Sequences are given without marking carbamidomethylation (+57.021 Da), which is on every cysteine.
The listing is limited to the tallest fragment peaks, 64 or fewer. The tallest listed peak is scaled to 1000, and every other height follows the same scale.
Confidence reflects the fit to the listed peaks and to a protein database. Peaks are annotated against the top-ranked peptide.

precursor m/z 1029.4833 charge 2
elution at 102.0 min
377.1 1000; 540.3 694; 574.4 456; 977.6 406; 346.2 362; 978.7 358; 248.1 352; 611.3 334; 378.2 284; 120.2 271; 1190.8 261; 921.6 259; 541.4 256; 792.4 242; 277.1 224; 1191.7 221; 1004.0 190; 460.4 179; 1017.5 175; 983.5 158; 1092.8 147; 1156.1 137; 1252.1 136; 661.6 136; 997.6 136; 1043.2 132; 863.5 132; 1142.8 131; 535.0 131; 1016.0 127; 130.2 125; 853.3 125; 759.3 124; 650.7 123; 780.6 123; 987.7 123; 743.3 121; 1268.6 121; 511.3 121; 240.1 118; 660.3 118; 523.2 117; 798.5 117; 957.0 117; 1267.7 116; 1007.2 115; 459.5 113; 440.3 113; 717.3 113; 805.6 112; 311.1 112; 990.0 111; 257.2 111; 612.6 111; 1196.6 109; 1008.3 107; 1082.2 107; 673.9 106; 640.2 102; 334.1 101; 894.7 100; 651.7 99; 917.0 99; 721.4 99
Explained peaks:
346.2,y3
459.5,y4
574.4,y5
721.4,y6
792.4,y7
863.5,y8
977.6,y9
1190.8,y11
248.1,b2
377.1,b3
540.3,b4
611.3,b5
130.2,y1-NH3
257.2,y2-H2O
120.2,imm. F
378.2,b3 isotope
541.4,b4 isotope
1191.7,y11 isotope
Suggested sequence: (+43.01)-GFEYAEQNVNAAFDLAQK, highly likely, 90%
Mods: carbamylation on the N-terminus
Chemical formula: C91H132N24O31
Theoretical neutral mass: 2056.9490 Da
Error: +1.5 ppm
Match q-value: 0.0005
Stretches of unproven order: G1-F2, E6-Q7, N8-V9, A16-K18

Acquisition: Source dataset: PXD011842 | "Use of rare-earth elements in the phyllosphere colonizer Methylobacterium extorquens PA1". Sample species: Methylorubrum extorquens PA1. Conditions of this sample: strain: PA1; material: bacterial cells. The protease used was trypsin. Fragmentation: HCD; instrument: Orbitrap Fusion. Fragment masses are of low resolution, good to about 0.5 m/z.